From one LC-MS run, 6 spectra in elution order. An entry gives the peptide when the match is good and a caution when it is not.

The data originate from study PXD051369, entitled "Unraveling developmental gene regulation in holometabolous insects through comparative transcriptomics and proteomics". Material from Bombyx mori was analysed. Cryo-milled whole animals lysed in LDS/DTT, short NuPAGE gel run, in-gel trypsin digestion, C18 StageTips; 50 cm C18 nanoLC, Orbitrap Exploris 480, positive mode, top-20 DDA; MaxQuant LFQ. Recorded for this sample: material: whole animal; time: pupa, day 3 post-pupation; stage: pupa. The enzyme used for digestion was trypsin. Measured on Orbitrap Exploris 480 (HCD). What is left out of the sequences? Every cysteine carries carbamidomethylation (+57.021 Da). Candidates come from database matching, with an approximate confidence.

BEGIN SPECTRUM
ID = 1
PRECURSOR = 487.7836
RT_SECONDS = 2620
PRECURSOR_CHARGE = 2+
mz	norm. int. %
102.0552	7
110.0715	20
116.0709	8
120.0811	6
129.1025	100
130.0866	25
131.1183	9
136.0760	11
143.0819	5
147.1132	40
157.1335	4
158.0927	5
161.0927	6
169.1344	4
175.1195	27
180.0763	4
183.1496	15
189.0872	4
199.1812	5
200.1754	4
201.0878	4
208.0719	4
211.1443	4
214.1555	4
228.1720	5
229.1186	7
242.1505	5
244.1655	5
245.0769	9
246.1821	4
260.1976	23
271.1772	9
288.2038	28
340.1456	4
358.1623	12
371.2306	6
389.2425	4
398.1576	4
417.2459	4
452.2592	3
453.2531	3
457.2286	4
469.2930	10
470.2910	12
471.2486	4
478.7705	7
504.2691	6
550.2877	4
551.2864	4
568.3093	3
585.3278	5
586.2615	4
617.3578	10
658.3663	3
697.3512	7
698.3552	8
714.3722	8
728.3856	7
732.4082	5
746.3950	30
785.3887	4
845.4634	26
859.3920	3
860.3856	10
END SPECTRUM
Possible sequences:
  KVELDEIK with an M+1 precursor | 0.99
Modifications: none | Organism: Bombyx mori | Residues the ladder does not order: none
Interpreted peaks:
m/z 102.0552: immonium E
m/z 129.1025: y1-H2O
m/z 130.0866: y1-NH3
m/z 147.1132: y1
m/z 200.1754: a2
m/z 211.1443: b2-NH3
m/z 228.1720: b2
m/z 260.1976: y2
m/z 358.1623: ELD internal
m/z 371.2306: y3-H2O
m/z 389.2425: y3
m/z 457.2286: VELD internal
m/z 470.2910: b4
m/z 471.2486: LDEI internal
m/z 478.7705: prec-NH3++
m/z 504.2691: y4
m/z 568.3093: b5-NH3
m/z 585.3278: b5
m/z 617.3578: y5
m/z 697.3512: b6-NH3
m/z 698.3552: b6-NH3 M+1
m/z 714.3722: b6
m/z 728.3856: y6-H2O
m/z 746.3950: y6
m/z 845.4634: y7

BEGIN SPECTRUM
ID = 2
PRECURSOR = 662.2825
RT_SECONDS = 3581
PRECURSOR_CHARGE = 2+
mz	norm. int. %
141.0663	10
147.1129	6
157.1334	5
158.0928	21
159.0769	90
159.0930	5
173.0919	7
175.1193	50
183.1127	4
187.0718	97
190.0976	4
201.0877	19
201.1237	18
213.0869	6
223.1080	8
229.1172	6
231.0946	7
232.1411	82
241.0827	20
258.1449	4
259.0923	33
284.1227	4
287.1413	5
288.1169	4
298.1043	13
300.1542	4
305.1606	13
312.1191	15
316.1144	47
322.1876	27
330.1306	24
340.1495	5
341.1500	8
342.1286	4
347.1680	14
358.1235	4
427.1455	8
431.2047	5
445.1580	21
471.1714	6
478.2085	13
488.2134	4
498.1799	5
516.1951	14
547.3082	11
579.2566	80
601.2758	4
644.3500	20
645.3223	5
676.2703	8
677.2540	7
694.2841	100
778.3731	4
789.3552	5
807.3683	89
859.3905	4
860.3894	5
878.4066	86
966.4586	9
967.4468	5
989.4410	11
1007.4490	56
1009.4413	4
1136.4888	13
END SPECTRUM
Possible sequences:
  DAEEALDTMDGR with an M+1 precursor | 0.99
Modifications: none | Organism: Bombyx mori | Residues the ladder does not order: D1-A2
Interpreted peaks:
m/z 158.0928: y1-NH3
m/z 159.0769: a2
m/z 173.0919: AE-CO internal
m/z 175.1193: y1
m/z 187.0718: b2
m/z 201.0877: AE internal
m/z 201.1237: LD-CO internal
m/z 229.1172: LD internal
m/z 232.1411: y2
m/z 241.0827: EE-H2O internal
m/z 259.0923: EE internal
m/z 288.1169: a3
m/z 298.1043: b3-H2O
m/z 300.1542: ALD internal
m/z 312.1191: AEE-H2O internal
m/z 316.1144: b3
m/z 330.1306: AEE internal
m/z 347.1680: y3
m/z 427.1455: b4-H2O
m/z 445.1580: b4
m/z 478.2085: y4
m/z 498.1799: b5-H2O
m/z 516.1951: b5
m/z 579.2566: y5
m/z 676.2703: y6-H2O
m/z 677.2540: y6-NH3
m/z 694.2841: y6
m/z 789.3552: y7-H2O
m/z 807.3683: y7
m/z 860.3894: y8-H2O
m/z 878.4066: y8
m/z 989.4410: y9-H2O
m/z 1007.4490: y9
m/z 1136.4888: y10

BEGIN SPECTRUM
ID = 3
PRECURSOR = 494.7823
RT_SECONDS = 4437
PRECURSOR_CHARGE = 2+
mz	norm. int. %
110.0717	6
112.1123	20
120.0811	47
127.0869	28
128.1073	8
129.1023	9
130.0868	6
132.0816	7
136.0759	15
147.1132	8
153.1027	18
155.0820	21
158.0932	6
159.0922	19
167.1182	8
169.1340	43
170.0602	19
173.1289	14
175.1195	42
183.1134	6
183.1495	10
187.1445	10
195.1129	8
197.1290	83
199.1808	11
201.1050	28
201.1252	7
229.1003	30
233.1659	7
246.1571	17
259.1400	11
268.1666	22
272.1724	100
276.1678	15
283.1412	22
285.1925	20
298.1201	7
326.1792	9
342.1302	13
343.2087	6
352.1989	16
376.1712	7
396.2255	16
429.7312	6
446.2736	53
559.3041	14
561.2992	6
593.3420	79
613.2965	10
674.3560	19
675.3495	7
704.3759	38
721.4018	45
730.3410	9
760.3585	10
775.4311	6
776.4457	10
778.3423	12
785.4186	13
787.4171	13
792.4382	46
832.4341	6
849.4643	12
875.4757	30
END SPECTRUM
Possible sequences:
  [+26.0157]-LGAQFGITR | 0.90
Modifications: an acetaldehyde adduct on the N-terminus | Organism: Bombyx mori | Residues the ladder does not order: G6-I7
Interpreted peaks:
m/z 112.1123: a1
m/z 120.0811: immonium F
m/z 158.0932: y1-NH3
m/z 169.1340: a2
m/z 175.1195: y1
m/z 197.1290: b2
m/z 259.1400: y2-NH3
m/z 268.1666: b3
m/z 276.1678: y2
m/z 352.1989: y6-H2O++
m/z 396.2255: b4
m/z 446.2736: y4
m/z 593.3420: y5
m/z 704.3759: y6-NH3
m/z 721.4018: y6
m/z 792.4382: y7
m/z 832.4341: y8-NH3
m/z 849.4643: y8

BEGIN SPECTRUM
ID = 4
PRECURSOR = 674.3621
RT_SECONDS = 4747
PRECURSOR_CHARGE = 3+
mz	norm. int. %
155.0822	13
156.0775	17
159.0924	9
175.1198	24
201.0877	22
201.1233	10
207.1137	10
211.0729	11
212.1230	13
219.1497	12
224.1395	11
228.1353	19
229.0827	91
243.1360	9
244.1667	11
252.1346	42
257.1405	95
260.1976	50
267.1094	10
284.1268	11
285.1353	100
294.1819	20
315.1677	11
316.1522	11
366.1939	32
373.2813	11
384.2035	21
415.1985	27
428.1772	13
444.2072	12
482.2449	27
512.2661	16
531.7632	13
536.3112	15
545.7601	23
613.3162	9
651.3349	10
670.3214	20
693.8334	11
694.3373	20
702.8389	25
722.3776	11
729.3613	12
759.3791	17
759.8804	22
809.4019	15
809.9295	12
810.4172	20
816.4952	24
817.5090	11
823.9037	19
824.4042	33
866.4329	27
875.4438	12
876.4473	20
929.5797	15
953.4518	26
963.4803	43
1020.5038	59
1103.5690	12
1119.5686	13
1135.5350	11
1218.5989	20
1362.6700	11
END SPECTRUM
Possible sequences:
  HFVQTGPADHLSNLEILK with an M+2 precursor | 0.99
Modifications: none | Organism: Bombyx mori | Residues the ladder does not order: H1-F2, P7-D9, S12-N13, L17-K18
Interpreted peaks:
m/z 257.1405: a2
m/z 260.1976: y2
m/z 284.1268: PAD internal
m/z 285.1353: b2
m/z 315.1677: LSN internal
m/z 366.1939: b3-H2O
m/z 373.2813: y3
m/z 384.2035: b3
m/z 444.2072: SNLE internal
m/z 512.2661: b4
m/z 545.7601: b10++
m/z 613.3162: b5
m/z 670.3214: b6
m/z 693.8334: b13-H2O++
m/z 694.3373: b13-H2O++ M+1
m/z 702.8389: b13++
m/z 759.3791: b14++
m/z 759.8804: b14++ M+1
m/z 809.9295: y15-NH3++
m/z 816.4952: y7
m/z 823.9037: b15++
m/z 824.4042: b15++ M+1
m/z 929.5797: y8
m/z 953.4518: b9

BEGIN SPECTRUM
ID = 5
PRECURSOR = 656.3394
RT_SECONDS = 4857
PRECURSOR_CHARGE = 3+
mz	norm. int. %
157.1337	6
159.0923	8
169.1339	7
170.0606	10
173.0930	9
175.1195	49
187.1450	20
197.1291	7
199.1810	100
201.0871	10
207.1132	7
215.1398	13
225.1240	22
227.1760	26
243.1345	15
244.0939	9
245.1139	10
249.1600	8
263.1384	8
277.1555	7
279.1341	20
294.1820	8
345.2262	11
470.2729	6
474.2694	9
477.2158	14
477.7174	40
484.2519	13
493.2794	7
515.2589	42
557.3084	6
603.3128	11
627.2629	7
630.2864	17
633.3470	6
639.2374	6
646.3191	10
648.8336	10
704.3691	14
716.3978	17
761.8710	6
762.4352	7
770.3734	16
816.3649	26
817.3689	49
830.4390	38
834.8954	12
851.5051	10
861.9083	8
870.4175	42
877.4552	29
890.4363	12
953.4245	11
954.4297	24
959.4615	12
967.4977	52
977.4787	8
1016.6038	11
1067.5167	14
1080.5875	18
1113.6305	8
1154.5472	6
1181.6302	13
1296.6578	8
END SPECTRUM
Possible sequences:
  RVVDYAADSIN[+0.9840]GFNAVVR | 0.70
Interpreted peaks:
m/z 175.1195: y1
m/z 470.2729: b4
m/z 633.3470: b5
m/z 704.3691: b6
m/z 762.4352: y7
m/z 877.4552: y8
m/z 890.4363: b8
m/z 959.4615: b9-H2O
m/z 977.4787: b9

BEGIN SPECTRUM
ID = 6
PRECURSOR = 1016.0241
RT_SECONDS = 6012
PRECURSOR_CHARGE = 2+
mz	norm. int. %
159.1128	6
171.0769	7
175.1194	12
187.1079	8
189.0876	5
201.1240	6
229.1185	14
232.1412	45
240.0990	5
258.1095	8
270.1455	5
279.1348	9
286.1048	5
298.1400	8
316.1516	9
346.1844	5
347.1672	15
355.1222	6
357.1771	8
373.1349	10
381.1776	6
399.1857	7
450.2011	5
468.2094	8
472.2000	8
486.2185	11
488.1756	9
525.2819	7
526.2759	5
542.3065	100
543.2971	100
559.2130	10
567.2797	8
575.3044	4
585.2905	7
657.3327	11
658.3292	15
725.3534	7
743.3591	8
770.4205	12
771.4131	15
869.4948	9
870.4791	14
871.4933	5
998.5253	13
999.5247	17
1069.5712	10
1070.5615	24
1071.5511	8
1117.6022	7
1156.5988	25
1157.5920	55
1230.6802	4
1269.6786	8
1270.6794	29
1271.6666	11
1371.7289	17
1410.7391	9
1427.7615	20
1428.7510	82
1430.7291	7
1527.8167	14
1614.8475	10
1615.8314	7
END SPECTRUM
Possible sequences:
  LDSTSVGTLSAEVLDPVN[+0.9840]GR | 0.90
Modifications: deamidation on N18 | Organism: Bombyx mori | Residues the ladder does not order: L1-D2, P16-V17
Interpreted peaks:
m/z 159.1128: SV-CO internal
m/z 171.0769: ST-H2O internal
m/z 175.1194: y1
m/z 187.1079: SV internal
m/z 189.0876: ST internal
m/z 201.1240: a2
m/z 229.1185: b2
m/z 232.1412: y2
m/z 298.1400: b3-H2O
m/z 316.1516: b3
m/z 347.1672: y3
m/z 399.1857: b4-H2O
m/z 486.2185: b5-H2O
m/z 526.2759: y5-NH3
m/z 543.2971: y5
m/z 585.2905: b6-H2O
m/z 658.3292: y6
m/z 743.3591: b8-H2O
m/z 771.4131: y7
m/z 870.4791: y8
m/z 999.5247: y9
m/z 1070.5615: y10
m/z 1157.5920: y11
m/z 1270.6794: y12
m/z 1371.7289: y13
m/z 1410.7391: y14-H2O
m/z 1428.7510: y14
m/z 1527.8167: y15
m/z 1614.8475: y16